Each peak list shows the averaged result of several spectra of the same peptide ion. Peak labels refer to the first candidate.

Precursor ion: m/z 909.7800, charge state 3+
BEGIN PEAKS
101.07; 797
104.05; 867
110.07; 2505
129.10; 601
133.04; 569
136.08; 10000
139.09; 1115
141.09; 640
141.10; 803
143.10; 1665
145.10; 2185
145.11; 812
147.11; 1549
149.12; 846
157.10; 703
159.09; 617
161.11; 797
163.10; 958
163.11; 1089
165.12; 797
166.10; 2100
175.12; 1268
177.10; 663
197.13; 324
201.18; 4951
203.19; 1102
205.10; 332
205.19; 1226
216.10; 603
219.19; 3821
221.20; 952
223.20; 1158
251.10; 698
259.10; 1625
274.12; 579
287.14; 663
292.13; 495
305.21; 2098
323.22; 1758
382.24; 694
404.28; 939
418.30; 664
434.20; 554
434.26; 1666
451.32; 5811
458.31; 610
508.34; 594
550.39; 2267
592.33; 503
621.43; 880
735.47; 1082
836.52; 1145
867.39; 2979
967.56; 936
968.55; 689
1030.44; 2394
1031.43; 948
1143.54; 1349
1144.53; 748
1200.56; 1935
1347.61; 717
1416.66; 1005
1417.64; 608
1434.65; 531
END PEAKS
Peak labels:
- immonium M, 104.05
- immonium C(cam), 133.04
- immonium Y, 136.08
- internal GF-28, 177.10
- internal GF, 205.10
- internal TN, 216.10
- internal SY, 251.10
- internal GFS-18, 274.12
- internal TNA, 287.14
- internal GFS, 292.13
- tag ion, 305.21
- b1, 434.26
- y1, 451.32
- y2, 550.39
- b3, 592.33
- y3, 621.43
- y4, 735.47
- y5, 836.52
- b5, 867.39
- y6, 967.56
- y6 M+1, 968.55
- b6, 1030.44
- b6 M+1, 1031.43
- b7, 1143.54
- b7 M+1, 1144.53
- b8, 1200.56
- b9, 1347.61
- b10-18, 1416.66
- b10, 1434.65
Candidate: [iTRAQ8plex]-EGTC[Carbamidomethyl]DYLGFSYYMTNAVK[iTRAQ8plex] - confident
Mods: an iTRAQ 8-plex tag on the N-terminus, carbamidomethylation on C4 and an iTRAQ 8-plex tag on K18 | Explained intensity: 51% | Stretches of unproven order: G2-T3, C4-D5

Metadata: The sample was sourced from Escherichia coli. Fragmented using HCD.